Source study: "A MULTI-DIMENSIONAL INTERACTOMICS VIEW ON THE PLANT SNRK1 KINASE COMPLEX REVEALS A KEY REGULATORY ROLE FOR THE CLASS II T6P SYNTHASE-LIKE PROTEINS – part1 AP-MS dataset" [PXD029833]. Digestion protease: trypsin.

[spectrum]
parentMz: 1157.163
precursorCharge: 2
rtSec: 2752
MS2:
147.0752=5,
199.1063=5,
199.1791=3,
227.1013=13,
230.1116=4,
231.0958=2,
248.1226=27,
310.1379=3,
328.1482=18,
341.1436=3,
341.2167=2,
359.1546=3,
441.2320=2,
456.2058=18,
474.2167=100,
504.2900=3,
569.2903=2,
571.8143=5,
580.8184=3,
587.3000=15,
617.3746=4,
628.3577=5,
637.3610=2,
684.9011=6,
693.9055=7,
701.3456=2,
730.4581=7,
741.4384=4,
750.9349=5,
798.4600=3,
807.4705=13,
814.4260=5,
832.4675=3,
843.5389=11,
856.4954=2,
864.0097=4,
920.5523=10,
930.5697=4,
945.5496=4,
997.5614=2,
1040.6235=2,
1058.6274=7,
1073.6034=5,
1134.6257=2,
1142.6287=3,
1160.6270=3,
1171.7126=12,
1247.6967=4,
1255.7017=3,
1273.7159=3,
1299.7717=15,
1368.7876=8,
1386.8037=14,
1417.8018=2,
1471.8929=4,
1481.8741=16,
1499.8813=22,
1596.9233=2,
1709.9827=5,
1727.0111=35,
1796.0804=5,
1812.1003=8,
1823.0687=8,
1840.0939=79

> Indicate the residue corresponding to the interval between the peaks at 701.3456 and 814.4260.
The peaks are 113.0804 apart, matching leucine or isoleucine (L/I) with residue mass 113.0841.

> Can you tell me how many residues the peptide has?
Its length is 21 residues.

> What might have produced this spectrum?
ILPVGIHISQLQSILNLPETQ 0.98

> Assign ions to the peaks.
147.0752 -> y1, 199.1063 -> int. PE-CO, 199.1791 -> a2, 227.1013 -> int. PE, 230.1116 -> y2-H2O, 231.0958 -> y2-NH3, 248.1226 -> y2, 310.1379 -> int. PET-H2O, 328.1482 -> int. PET, 341.2167 -> int. ILN, 359.1546 -> y3-H2O, 441.2320 -> int. LPET, 456.2058 -> y4-H2O, 474.2167 -> y4, 504.2900 -> int. PVGIH, 569.2903 -> y5-H2O, 587.3000 -> y5, 617.3746 -> int. PVGIHI, 684.9011 -> b13-H2O^2, 693.9055 -> b13^2, 701.3456 -> y6, 730.4581 -> b7, 741.4384 -> b14-H2O^2, 814.4260 -> y7, 843.5389 -> b8, 864.0097 -> b16^2, 920.5523 -> b17^2, 930.5697 -> b9, 1040.6235 -> b10-H2O, 1058.6274 -> b10, 1171.7126 -> b11, 1299.7717 -> b12, 1368.7876 -> b13-H2O, 1386.8037 -> b13, 1471.8929 -> a14, 1481.8741 -> b14-H2O, 1499.8813 -> b14, 1709.9827 -> b16-NH3, 1727.0111 -> b16, 1812.1003 -> a17, 1823.0687 -> b17-NH3, 1840.0939 -> b17

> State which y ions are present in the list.
y1, y2, y4, y5, y6 and y7.

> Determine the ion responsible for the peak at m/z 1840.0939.
The ion at m/z 1840.0939 is b17, corresponding to the first 17 residues (ILPVGIHISQLQSILNL), charge 1+.

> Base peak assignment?
That peak, m/z 474.2167, is y4: the last 4 residues (PETQ), charge 1+.

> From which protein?
Alpha,alpha-trehalose-phosphate synthase [UDP-forming] 5 (TPS5, O23617), residues 301 to 321.